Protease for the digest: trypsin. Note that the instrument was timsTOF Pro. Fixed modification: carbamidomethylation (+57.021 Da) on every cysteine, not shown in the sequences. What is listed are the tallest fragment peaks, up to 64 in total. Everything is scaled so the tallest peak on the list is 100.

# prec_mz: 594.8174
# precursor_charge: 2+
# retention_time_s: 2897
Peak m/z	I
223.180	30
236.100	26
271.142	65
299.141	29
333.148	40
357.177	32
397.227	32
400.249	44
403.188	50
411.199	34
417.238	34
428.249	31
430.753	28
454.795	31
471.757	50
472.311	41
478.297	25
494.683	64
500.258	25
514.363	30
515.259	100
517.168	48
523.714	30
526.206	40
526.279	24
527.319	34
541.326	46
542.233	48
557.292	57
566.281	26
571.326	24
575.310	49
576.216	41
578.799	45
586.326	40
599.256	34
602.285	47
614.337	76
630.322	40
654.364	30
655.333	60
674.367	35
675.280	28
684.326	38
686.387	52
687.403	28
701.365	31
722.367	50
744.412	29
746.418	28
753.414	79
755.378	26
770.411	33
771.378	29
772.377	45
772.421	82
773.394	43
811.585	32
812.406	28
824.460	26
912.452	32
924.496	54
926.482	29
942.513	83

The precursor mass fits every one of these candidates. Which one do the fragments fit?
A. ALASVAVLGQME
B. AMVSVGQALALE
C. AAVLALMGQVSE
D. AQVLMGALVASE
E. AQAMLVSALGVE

E: AQAMLVSALGVE.

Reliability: 99%
Peak annotations:
271.14 → b3
417.24 → y4
515.26 → b5
557.29 → y6-18
575.31 → y6
614.34 → b6
674.37 → y7
701.37 → b7
744.41 → a8
755.38 → b8-17
772.42 → b8
924.50 → b10-18
942.51 → b10